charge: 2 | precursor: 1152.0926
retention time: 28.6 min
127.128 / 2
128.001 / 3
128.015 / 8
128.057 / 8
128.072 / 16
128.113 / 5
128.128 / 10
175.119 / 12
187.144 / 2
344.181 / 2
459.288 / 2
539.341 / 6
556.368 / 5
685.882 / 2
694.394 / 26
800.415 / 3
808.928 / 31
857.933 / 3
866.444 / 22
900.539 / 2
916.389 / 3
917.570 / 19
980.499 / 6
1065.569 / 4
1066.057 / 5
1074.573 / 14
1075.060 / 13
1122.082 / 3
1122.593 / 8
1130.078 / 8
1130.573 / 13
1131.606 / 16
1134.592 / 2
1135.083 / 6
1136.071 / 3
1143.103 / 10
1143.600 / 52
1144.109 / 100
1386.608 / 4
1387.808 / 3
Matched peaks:
- 175.119: y(1)
- 556.368: y(4)
- 917.570: y(7)
- 694.394: y(11)^2+
- 808.928: y(13)^2+
- 866.444: y(14)^2+
- 980.499: y(16)^2+
- 344.181: b(3)
- 916.389: b(8)
- 1386.608: b(12)
- 539.341: y(4)-17
- 900.539: y(7)-17
- 685.882: y(11)-17^2+
- 800.415: y(13)-17^2+
- 857.933: y(14)-17^2+
- 187.144: a(2)
Match: TLELDDNDNLQDTFIPKRR
Match probability: 0.90
PTMs: none
Mass error: +6.6 ppm
Bond coverage: 7 of 18
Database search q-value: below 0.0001
From protein: Prepilin-type N-terminal cleavage/methylation domain-containing protein (Amuc_0394, B2UNC1)
Residues: 215-233
Protein's organism: Akkermansia muciniphila
Observed mass: 2302.171 Da

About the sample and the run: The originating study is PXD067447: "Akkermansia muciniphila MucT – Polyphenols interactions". The sample was prepared from Akkermansia muciniphila ATCC BAA-835. Sample details: strain: MucT (ATCC BAA-835); material: cells; medium: basal medium; treatment: vehicle control; time: 12 h. Enzyme: trypsin. Mass spectrometer Orbitrap Exploris 480, fragmentation HCD.